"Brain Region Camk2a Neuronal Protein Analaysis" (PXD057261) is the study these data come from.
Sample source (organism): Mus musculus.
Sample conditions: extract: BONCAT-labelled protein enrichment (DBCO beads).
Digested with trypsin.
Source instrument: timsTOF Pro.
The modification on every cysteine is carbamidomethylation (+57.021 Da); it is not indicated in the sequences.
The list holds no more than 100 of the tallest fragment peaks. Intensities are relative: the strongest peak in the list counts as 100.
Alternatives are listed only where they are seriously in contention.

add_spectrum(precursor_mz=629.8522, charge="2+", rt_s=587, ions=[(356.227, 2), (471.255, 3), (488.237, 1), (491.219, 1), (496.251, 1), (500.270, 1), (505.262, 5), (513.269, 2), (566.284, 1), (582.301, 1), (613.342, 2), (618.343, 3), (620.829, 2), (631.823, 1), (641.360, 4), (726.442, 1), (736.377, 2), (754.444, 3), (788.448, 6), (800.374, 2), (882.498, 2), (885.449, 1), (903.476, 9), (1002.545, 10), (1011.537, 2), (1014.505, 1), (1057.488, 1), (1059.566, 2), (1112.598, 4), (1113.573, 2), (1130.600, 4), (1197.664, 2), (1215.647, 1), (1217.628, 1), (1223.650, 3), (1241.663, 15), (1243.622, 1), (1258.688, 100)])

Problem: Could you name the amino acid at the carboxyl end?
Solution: Lysine (K)

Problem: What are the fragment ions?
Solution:
505.262	y4
618.343	y5 +I
788.448	y7 +GL
903.476	y8 +D
1002.545	y9 +V
1130.600	y10 +Q
356.227	b3 +KQV
471.255	b4 +D
641.360	b6 +GL
754.444	b7 +I
882.498	b8 +Q
1011.537	b9 +E
1112.598	b10 +T
488.237	y4-NH3
1113.573	y10-NH3

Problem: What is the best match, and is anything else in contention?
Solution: KQVDGLIQETK
Confidence: 0.99

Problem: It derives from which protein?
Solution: WASH complex subunit 2 (Washc2, Q6PGL7), residues 62 to 72.

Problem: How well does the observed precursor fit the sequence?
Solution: Calculated m/z 629.8537 implies an error of -2.4 ppm.

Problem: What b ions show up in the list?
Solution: b3, b4, b6, b7, b8, b9 and b10.